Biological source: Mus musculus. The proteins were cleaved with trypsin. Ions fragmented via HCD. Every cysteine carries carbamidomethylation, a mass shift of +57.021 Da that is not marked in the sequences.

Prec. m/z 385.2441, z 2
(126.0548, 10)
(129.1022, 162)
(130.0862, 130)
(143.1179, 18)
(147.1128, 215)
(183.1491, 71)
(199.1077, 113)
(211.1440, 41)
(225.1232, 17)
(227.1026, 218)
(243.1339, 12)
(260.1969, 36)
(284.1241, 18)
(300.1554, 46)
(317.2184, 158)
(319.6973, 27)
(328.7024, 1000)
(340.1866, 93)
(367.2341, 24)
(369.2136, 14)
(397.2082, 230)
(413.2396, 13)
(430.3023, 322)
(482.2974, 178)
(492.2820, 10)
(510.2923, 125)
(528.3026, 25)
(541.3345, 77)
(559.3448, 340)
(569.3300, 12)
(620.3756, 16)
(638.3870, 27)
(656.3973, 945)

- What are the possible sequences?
  1. LPELGIK, 0.99

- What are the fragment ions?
  y1-H2O 129.1022 | y1-NH3 130.0862 | y1 147.1128 | a2 183.1491 | internal PE-CO 199.1077 | b2 211.1440 | internal EL-H2O 225.1232 | internal PE 227.1026 | internal EL 243.1339 | y2 260.1969 | internal ELG 300.1554 | y3 317.2184 | y6-H2O++ 319.6973 | y6++ 328.7024 | b3 340.1866 | internal PELG 397.2082 | internal ELGI 413.2396 | y4 430.3023 | a5 482.2974 | b5-H2O 492.2820 | b5 510.2923 | y5-H2O 541.3345 | y5 559.3448 | y6-H2O 638.3870 | y6 656.3973

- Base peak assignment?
  The signal at m/z 328.7024 is annotated y6++: the last 6 residues (PELGIK), charge 2+.

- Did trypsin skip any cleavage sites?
  Zero missed sites.

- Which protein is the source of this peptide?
  Serine protease inhibitor A3A (Serpina3a, Q6P4P1), residues 328 to 334 (shared; other genes: 3).

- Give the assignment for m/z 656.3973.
  m/z 656.3973: y6, the last 6 residues (PELGIK), charge 1+.